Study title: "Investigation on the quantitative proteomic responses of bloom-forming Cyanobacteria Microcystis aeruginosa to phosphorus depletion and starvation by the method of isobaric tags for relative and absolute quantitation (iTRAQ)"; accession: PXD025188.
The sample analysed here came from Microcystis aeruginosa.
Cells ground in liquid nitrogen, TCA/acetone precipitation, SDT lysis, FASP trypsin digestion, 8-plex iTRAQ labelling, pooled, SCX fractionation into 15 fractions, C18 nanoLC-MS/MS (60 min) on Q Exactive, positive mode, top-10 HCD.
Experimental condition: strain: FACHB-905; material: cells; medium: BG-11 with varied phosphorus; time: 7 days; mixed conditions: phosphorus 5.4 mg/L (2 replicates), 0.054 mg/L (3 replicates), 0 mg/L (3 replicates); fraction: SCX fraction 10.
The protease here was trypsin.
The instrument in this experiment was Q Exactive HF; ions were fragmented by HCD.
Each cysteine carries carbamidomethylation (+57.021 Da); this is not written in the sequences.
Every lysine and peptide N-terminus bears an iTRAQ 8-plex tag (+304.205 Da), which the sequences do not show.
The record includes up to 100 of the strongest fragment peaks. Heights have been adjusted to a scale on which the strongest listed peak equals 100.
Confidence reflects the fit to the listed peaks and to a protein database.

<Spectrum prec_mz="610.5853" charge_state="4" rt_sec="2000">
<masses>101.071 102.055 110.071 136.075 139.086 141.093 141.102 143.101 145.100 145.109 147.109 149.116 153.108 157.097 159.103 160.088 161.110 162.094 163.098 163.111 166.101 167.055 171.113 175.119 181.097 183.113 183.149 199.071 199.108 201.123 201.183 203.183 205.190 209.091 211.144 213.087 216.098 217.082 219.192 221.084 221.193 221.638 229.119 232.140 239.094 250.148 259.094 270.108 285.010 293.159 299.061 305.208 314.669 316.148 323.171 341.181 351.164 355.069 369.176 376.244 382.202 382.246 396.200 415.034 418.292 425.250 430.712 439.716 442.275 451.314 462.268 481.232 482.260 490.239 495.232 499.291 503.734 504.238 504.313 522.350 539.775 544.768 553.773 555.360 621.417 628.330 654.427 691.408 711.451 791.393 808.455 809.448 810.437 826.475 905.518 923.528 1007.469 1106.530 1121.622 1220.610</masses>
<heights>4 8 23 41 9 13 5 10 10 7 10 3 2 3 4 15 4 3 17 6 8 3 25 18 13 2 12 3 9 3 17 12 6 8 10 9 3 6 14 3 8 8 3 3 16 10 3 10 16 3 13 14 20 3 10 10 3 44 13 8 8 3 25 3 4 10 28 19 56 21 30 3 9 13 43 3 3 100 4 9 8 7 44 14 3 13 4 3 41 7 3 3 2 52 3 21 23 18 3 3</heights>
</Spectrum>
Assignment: HGEYSEVLVPTPN(deam)GVIPIGR
Match probability: 0.99
Modified residues: deamidation on N13; Molecular formula: C103[13C]7H175N28[15N]O33; Mass error: +0.4 ppm; Intensity explained: 65%; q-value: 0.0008; Protein: Carboxysome formation protein (ccmA, B0JPE1); Position in protein: 79-98; Taxon: Microcystis aeruginosa; Residues whose order the peaks leave open: L8-V9, P10-T11, I16-I18
Peak assignments: 504.238 b(6)++ | 442.275 b(1) | 826.475 y(8) | 553.773 b(7)++ | 495.232 b(6)-H2O++ | 136.075 Imm-Y | 711.451 y(7) | 462.268 y(9)++ | 430.712 b(5)-H2O++ | 171.113 internal IG | 396.200 b(4)++ | 110.071 Imm-H | 1007.469 b(6) | 923.528 y(9) | 314.669 b(3)++ | 439.716 b(5)++ | 1106.530 b(7) | 175.119 y(1) | 555.360 y(5) | 628.330 b(3) | 181.097 internal PT-H2O | 369.176 internal PN(deam)GV | 183.149 internal IP-CO | 270.108 internal PN(deam)G | 250.148 b(2)++ | 211.144 internal IP | 425.250 y(4)-NH3 | 213.087 internal PN(deam) | 199.108 internal PT | 482.260 internal PN(deam)GVI | 221.638 b(1)++ | 102.055 Imm-E | 544.768 b(7)-H2O++ | 791.393 b(4) | 217.082 internal SE | 654.427 y(6) | 499.291 b(2) | 809.448 y(8)-NH3 | 199.071 internal SE-H2O | 232.140 y(2) | 1121.622 y(11) | 157.097 internal GV | 229.119 internal EV | 316.148 internal SEV | 201.123 internal EV-CO